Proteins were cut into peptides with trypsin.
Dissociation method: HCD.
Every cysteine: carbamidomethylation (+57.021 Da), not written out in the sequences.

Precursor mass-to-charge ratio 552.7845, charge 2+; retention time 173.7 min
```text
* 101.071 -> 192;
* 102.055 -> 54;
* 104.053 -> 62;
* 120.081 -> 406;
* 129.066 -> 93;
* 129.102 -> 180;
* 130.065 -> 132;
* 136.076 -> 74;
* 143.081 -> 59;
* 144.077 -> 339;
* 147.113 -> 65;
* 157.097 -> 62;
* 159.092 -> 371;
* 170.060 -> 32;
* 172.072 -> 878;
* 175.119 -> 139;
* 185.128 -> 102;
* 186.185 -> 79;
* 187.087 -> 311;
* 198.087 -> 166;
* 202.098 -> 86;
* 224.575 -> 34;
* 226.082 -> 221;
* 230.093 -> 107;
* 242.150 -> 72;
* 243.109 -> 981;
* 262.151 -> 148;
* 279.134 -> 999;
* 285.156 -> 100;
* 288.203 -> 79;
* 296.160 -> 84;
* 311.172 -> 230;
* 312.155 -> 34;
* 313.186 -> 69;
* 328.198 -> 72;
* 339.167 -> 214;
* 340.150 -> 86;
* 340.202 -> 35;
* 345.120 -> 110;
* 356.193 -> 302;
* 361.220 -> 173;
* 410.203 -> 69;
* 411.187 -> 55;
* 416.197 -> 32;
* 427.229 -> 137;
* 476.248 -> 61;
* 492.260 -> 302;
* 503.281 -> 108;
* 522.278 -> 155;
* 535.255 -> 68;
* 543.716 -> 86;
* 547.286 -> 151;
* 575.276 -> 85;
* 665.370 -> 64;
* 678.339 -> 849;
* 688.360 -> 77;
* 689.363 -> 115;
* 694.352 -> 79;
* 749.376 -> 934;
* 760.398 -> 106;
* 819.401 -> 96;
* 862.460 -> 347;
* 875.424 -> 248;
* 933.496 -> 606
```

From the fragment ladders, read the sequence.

The precursor sits at m/z 552.7845 with charge 2+, so the neutral mass is 1103.554 Da.

Stepping through the y ions from the C-terminus, beginning from water plus a proton (19.018):
y1 175.119: +156.101 = R
y2 262.151: +87.032 = S
y3 361.220: +99.069 = V
y4 492.260: +131.040 = M
y5 678.339: +186.079 = W
y6 749.376: +71.037 = A
y7 862.460: +113.084 = L/I
y8 933.496: +71.036 = A
Remaining mass between the last y ion and MH+: 171.07 = a gap that could be G + N

With a proton (1.007) as the starting point, the b ladder from the N-terminus reads:
b ion 172.072: +171.065 = a gap that could be G + N
b ion 243.109: +71.037 = A
b ion 356.193: +113.084 = L/I
b ion 427.229: +71.036 = A

Combined: [gap 171.065]ALAWMVSR. These steps give only the mass of each gap. L is written for L/I.

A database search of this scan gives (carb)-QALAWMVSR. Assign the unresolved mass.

171.065: (carb)-Q, 171.064 by calculation
The whole peptide comes to 1103.555 Da, against 1103.554 measured.

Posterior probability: 99%
Explained peaks:
ion	m/z
y1	175.119
y2	262.151
y3	361.220
y4	492.260
y5	678.339
y6	749.376
y7	862.460
y8	933.496
b1	172.072
b2	243.109
b3	356.193
b4	427.229
b2-NH3	226.082
b3-NH3	339.167
b4-NH3	410.203
a1	144.077
a3	328.198
AL internal	185.128
Imm-Q	101.071
Imm-M	104.053
Imm-W	159.092